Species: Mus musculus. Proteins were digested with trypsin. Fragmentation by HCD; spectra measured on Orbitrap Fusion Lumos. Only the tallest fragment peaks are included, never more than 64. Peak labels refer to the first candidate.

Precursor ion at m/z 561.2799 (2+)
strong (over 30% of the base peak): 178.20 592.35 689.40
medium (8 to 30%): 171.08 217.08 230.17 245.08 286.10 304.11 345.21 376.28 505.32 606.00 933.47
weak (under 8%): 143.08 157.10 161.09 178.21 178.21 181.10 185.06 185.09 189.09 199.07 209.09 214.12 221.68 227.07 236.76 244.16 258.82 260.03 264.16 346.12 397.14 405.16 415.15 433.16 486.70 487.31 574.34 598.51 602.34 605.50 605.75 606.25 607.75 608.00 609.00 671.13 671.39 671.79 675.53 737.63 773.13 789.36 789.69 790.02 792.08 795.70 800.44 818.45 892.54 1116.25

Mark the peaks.
y1 376.28, y2 505.32, y3 592.35, y4 689.40, y4(2+) 345.21, y5 818.45, y6 933.47, b2 189.09, b3 304.11, b4 433.16, y2-H2O 487.31, y3-H2O 574.34, y4-H2O 671.39, y5-H2O 800.44, b2-H2O 171.08, b3-H2O 286.10, b4-H2O 415.15, a2 161.09, a4 405.16, int. PS-CO 157.10, int. PS 185.09, int. TD-H2O 199.07, int. TD 217.08, int. DE-H2O 227.07, int. DE 245.08, int. TDE 346.12, intact tag 230.17

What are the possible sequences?
STDEPSEK[TMT6plex], probability 0.99

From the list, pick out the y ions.
y1, y2, y3, y4, y5 and y6.